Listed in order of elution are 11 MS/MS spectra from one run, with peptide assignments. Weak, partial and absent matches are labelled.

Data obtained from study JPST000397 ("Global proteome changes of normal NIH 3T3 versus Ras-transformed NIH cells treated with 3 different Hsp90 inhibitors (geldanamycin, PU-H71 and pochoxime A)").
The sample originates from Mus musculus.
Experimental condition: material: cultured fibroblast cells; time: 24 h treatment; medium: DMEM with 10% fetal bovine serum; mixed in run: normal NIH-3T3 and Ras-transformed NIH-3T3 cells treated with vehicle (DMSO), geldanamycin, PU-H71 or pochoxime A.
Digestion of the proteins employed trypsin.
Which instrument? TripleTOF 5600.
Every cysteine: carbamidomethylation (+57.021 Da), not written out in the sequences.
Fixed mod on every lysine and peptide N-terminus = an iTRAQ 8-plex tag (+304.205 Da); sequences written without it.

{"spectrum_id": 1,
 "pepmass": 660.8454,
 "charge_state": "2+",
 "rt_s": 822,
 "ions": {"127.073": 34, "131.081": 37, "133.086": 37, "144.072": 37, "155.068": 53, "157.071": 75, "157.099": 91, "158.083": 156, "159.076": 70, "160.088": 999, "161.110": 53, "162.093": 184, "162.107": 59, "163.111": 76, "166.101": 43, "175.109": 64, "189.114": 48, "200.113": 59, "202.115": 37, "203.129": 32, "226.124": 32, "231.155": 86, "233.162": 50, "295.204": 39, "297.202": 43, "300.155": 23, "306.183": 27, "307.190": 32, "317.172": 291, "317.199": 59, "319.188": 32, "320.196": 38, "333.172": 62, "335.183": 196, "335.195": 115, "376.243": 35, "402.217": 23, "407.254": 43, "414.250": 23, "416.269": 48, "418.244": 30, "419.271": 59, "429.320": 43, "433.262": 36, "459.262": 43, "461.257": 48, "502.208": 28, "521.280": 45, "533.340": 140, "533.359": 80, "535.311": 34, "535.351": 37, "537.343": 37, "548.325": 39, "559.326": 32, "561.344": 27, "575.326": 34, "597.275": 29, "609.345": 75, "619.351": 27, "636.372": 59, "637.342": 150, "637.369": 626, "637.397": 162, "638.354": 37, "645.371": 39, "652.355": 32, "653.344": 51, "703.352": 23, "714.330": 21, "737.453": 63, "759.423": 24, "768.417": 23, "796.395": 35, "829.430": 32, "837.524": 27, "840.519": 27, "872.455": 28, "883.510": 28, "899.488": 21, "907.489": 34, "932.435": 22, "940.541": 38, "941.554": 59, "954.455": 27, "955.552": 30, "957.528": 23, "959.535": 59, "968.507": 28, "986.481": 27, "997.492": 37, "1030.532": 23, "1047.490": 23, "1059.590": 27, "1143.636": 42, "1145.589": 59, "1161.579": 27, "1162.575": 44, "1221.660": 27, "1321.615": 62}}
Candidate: unknown

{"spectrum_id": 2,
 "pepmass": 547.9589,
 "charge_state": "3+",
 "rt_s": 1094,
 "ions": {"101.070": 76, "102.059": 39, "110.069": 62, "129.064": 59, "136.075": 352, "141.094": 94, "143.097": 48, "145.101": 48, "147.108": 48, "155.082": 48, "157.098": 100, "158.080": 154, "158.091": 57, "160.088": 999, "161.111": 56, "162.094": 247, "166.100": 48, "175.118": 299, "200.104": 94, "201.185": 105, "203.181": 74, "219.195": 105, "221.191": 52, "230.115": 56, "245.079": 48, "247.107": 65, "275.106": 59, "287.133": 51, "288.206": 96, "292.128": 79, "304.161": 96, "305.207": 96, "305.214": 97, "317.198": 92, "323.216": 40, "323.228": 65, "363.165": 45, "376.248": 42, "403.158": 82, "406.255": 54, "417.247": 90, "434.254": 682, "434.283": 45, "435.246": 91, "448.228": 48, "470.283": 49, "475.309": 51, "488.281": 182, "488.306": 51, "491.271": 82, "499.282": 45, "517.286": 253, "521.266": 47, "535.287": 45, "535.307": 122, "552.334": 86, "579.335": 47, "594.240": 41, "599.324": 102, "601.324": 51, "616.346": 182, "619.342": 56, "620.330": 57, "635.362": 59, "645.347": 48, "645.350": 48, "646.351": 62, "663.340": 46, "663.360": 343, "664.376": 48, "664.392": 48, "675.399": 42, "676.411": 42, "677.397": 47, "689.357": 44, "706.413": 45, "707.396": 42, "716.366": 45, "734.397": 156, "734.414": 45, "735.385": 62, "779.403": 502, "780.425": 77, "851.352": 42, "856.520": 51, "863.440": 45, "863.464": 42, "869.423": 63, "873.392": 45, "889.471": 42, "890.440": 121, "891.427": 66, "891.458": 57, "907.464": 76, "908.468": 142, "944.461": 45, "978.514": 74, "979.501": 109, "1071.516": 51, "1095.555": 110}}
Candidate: unidentified

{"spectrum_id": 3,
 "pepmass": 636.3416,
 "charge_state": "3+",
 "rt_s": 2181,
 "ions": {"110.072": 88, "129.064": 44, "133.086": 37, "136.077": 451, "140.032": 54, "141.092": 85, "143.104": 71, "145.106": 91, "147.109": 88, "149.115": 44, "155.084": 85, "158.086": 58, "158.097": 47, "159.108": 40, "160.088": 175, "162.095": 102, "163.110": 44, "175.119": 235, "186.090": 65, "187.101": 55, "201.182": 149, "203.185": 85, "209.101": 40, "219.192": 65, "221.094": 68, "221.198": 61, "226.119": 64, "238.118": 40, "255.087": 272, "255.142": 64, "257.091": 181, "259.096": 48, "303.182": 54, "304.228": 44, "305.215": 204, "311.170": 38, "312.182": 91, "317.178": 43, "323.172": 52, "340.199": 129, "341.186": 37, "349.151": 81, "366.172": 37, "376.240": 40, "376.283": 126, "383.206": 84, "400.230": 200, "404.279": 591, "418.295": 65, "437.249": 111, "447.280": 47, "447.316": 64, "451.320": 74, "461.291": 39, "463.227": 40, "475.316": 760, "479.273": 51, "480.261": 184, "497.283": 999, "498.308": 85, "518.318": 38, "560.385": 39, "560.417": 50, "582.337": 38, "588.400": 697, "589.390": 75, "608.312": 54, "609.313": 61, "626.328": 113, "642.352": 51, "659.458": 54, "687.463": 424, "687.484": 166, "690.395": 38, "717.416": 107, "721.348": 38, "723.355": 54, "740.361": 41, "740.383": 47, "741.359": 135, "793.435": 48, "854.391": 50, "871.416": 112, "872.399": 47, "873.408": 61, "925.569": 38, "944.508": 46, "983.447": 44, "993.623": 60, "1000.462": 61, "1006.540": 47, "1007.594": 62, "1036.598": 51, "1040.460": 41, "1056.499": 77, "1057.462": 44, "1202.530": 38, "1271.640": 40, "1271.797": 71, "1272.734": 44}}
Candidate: VALVYGQMNEPPGAR with an M+1 precursor
Confidence: 90%
Modified residues: only the fixed ones
Molecular formula: C77[13C]7H136N23[15N]O24S
Theoretical neutral mass: 1905.0085 Da
Residues whose order the peaks leave open: G6-Q7, G13-A14
Assignments:
  497.28 y5
  475.32 b2
  588.40 b3
  404.28 b1
  136.08 Imm-Y
  687.46 b4
  175.12 y1
  305.22 whole tag
  400.23 y4
  480.26 y5-NH3
  741.36 y7 isotope
  376.28 a1
  626.33 y6
  871.42 y8
  383.21 y4-NH3
  349.15 internal YGQ
  1056.50 y10
  221.09 internal YG
  226.12 internal PGA
  447.32 a2
  609.31 y6-H2O isotope
  303.18 y3
  608.31 y6-H2O
  723.36 y7-NH3
  323.17 internal PPGA
  560.42 a3
  854.39 y8-NH3
  740.36 y7
  1202.53 y11-NH3

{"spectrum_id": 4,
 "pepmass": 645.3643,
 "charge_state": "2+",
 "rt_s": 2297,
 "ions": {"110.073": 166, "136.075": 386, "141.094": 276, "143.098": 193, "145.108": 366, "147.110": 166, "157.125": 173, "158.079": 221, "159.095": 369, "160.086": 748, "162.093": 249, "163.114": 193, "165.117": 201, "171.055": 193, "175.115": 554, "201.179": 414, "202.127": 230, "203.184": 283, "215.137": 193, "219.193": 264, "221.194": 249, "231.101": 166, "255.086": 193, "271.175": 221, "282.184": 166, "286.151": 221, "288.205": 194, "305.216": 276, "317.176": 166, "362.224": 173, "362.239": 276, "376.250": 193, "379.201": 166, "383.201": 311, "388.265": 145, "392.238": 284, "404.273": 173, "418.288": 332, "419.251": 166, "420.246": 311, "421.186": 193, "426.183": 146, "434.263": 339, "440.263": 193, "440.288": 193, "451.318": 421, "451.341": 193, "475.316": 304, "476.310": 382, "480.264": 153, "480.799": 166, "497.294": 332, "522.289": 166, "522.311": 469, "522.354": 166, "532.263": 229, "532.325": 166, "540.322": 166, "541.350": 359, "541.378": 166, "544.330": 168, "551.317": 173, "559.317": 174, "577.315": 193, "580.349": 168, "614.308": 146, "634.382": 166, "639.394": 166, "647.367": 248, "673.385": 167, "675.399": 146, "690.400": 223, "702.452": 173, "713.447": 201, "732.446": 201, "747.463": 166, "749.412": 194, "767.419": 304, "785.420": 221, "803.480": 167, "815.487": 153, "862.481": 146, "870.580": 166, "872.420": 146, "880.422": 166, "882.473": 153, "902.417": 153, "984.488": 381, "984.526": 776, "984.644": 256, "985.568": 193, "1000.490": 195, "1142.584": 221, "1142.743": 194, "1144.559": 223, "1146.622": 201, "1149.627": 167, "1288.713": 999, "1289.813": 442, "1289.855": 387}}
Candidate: unidentified

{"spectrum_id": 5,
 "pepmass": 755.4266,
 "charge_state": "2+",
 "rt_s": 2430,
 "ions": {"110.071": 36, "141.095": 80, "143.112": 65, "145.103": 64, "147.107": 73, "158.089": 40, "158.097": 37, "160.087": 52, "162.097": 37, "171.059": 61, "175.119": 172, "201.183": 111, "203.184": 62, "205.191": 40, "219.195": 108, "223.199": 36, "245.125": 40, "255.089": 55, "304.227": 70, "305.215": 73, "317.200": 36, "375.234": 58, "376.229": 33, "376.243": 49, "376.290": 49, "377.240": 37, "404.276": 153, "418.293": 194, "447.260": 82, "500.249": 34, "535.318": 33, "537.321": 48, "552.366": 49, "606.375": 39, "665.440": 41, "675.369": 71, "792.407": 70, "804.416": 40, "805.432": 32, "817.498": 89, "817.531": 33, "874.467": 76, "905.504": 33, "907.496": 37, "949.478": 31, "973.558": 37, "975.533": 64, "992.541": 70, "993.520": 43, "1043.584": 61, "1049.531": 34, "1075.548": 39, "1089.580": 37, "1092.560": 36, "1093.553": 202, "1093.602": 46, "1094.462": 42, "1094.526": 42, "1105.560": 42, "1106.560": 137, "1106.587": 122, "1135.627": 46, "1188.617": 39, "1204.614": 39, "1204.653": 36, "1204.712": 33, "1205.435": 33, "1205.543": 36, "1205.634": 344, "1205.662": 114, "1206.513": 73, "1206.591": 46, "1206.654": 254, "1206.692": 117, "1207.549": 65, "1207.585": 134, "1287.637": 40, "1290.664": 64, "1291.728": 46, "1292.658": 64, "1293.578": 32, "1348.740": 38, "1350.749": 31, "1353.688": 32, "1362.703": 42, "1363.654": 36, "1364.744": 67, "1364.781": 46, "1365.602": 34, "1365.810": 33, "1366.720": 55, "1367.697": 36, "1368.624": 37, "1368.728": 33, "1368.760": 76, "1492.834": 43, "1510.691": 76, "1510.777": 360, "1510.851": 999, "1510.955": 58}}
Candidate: no confident match

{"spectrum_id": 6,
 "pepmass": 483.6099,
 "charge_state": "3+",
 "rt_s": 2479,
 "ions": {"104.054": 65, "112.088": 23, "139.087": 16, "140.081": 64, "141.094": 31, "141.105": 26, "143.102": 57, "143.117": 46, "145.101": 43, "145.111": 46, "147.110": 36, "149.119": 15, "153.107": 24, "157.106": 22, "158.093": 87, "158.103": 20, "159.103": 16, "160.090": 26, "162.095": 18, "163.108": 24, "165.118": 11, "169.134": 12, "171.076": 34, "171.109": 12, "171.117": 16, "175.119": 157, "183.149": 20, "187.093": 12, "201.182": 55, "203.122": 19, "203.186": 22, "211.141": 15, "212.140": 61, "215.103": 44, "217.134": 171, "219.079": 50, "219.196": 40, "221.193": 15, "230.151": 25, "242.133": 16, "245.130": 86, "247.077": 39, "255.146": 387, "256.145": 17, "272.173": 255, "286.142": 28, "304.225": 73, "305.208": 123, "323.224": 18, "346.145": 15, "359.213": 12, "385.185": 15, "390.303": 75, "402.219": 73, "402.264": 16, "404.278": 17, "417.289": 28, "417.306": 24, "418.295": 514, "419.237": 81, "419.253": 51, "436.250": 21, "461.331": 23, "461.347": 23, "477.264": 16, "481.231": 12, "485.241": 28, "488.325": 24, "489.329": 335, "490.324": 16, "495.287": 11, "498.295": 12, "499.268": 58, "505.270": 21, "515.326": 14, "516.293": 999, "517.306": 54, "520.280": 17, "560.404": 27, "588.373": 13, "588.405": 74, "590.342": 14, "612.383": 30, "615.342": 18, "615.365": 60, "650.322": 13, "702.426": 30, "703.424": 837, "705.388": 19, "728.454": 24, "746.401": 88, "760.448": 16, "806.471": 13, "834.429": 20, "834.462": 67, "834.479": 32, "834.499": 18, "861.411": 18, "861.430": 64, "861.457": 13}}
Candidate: unidentified

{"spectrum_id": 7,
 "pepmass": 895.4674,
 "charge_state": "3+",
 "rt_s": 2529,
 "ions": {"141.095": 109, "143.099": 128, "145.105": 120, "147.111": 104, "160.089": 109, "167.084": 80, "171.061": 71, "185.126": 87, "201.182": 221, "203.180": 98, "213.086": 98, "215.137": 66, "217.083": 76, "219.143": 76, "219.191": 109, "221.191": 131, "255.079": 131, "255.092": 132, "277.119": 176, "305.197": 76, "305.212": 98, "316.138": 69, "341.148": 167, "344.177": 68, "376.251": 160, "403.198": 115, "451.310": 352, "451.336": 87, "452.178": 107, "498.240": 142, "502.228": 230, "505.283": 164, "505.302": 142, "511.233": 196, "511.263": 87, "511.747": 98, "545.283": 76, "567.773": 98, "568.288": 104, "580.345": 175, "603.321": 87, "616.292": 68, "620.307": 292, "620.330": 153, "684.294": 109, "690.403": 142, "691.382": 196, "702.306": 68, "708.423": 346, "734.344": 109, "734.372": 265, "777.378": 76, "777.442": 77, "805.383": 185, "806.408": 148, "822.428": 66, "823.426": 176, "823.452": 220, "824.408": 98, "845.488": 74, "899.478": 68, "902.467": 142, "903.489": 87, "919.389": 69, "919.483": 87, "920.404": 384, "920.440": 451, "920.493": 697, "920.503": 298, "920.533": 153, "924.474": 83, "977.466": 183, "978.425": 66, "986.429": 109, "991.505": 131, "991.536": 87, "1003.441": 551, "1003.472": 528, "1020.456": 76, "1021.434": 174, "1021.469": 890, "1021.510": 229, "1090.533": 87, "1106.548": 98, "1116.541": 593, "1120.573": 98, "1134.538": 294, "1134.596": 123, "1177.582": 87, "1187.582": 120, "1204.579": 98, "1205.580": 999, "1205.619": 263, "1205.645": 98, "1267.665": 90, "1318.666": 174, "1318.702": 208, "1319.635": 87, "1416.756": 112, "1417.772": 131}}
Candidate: no reliable match

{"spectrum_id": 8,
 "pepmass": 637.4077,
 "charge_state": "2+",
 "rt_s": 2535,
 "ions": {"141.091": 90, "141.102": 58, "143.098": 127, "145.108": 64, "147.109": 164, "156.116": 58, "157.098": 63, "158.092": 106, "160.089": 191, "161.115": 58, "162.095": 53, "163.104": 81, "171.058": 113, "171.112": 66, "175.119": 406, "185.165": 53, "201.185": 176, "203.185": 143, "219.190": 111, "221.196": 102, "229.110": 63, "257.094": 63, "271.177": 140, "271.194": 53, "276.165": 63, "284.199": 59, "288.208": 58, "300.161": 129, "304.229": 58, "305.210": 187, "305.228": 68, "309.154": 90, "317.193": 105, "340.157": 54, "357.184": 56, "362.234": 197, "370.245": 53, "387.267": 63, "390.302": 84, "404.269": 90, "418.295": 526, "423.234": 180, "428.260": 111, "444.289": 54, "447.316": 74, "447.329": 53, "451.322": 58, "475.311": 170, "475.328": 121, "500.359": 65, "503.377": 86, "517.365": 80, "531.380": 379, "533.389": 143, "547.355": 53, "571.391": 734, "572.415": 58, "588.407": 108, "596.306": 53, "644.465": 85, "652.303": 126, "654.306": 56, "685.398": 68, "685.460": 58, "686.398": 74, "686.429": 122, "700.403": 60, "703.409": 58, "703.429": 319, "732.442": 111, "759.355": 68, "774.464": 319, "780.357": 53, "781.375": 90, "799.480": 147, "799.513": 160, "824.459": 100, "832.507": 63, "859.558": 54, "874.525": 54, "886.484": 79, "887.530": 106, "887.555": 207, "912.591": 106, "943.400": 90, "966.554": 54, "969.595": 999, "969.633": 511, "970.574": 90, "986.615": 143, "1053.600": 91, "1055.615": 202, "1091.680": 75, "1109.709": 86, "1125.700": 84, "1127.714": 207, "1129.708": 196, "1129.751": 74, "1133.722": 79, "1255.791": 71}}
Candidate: IREALVLR
Confidence: 55%
Could also be: something else, 45%
Assignments:
  969.60 b6-NH3
  571.39 y5
  418.30 b1
  175.12 y1
  703.43 b3
  774.46 b4
  887.56 b5
  305.21 whole tag
  986.62 b6
  271.18 y2-NH3
  158.09 y1-NH3
  390.30 a1
  500.36 y4
  387.27 y3
  288.21 y2
  357.18 internal REA
  444.29 b5(2+)
  859.56 a5
  370.25 y3-NH3

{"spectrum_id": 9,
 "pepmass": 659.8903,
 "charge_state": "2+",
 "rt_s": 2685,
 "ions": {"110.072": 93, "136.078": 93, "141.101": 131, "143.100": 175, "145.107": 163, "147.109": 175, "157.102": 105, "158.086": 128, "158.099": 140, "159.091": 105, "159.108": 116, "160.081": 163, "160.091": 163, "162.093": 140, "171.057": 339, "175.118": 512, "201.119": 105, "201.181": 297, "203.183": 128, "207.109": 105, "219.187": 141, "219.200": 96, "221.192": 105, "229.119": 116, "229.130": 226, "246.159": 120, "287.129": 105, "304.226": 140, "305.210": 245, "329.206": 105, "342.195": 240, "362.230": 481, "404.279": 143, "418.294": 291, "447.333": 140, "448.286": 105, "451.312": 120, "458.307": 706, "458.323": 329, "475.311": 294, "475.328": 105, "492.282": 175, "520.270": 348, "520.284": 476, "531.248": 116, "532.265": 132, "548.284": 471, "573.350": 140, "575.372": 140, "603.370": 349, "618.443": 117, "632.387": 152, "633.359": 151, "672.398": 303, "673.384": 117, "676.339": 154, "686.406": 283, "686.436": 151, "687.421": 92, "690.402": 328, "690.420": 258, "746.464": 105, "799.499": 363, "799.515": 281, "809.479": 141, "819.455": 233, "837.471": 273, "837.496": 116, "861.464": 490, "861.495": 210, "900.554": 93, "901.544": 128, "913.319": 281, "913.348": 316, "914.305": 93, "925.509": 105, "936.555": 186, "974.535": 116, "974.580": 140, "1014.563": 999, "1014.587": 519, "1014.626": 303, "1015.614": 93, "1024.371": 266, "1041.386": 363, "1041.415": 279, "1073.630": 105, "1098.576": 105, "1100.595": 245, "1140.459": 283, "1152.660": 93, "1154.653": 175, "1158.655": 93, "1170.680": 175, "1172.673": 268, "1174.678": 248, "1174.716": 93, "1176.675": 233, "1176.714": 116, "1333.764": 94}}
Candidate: no peptide assigned

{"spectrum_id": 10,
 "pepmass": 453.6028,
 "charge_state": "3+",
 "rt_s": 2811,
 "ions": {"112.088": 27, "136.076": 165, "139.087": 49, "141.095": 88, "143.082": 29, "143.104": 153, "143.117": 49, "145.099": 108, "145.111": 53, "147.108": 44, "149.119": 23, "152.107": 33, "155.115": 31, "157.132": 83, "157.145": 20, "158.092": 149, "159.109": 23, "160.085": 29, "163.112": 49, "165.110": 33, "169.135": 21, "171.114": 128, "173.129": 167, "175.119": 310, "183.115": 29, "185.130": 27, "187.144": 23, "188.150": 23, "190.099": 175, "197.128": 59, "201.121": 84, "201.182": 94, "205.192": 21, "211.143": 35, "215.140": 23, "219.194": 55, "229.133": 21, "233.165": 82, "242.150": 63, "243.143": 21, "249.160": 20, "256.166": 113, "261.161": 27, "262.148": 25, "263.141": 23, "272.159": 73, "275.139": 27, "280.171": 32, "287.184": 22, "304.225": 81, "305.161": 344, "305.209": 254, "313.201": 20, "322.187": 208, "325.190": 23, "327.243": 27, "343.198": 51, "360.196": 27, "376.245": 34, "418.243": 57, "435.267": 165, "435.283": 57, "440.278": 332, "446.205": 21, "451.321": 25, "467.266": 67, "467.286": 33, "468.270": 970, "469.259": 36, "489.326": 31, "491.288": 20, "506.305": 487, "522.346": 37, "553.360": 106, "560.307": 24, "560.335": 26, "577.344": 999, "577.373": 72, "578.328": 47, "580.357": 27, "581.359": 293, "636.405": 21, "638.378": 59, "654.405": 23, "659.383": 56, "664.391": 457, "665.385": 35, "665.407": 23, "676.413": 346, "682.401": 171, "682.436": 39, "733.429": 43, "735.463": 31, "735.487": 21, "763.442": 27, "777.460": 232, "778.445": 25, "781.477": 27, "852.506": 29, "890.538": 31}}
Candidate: unidentified
Some peaks fit a peptide that may have been co-isolated: YLTVAAIFR, charge 3, m/z 453.27; its peaks: y1 175.12, y2 322.19, y4 506.31, y5 577.34, b2 581.36, y6 676.41, y7 777.46, b4 781.48

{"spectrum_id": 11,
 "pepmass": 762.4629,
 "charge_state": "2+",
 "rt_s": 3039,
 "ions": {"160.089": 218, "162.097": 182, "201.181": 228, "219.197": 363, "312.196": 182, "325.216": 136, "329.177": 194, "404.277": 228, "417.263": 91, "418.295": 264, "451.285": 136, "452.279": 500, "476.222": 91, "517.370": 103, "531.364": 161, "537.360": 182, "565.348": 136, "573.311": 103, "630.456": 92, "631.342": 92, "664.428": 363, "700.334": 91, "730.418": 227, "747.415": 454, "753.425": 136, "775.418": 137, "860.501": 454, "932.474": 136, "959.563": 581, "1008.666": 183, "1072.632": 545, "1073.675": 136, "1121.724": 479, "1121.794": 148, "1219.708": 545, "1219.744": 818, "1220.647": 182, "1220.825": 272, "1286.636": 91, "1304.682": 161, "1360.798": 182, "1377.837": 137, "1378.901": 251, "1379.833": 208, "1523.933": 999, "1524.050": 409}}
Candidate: FLVLPLTFNR
Confidence: 65%
Could also be: something else, 35%
Assignments:
  959.56 y8
  1072.63 y9
  452.28 b1
  747.42 y6
  860.50 y7
  664.43 b3
  537.36 a2